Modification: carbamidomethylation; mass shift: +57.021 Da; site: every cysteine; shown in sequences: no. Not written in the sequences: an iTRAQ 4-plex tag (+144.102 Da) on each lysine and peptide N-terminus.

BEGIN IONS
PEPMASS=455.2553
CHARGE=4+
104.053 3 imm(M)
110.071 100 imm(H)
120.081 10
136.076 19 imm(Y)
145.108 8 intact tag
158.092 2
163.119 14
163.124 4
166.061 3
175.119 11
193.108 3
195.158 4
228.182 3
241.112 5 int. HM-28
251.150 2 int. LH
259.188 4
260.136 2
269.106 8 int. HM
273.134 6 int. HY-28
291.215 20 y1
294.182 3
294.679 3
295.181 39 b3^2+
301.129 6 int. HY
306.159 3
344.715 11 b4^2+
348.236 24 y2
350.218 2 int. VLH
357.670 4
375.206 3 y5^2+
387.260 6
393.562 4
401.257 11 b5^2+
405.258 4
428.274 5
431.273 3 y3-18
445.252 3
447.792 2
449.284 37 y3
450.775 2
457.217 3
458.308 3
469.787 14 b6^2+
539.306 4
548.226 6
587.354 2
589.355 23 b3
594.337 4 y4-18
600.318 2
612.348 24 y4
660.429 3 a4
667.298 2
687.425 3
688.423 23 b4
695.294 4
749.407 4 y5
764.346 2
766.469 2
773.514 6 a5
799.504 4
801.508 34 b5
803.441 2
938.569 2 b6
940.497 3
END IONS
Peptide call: KGDVLHMHYTGK - 99%
PTMs: only the fixed ones | Mass error: -3.4 ppm | Matched intensity: 76% | Bond coverage: 9 of 11

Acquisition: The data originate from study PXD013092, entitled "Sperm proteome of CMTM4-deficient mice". The origin of the sample is Mus musculus. Conditions of this sample: material: sperm; itraq mix: Cmtm4 knockout and wild type. Enzyme: trypsin. The experiment used Q Exactive as its mass spectrometer.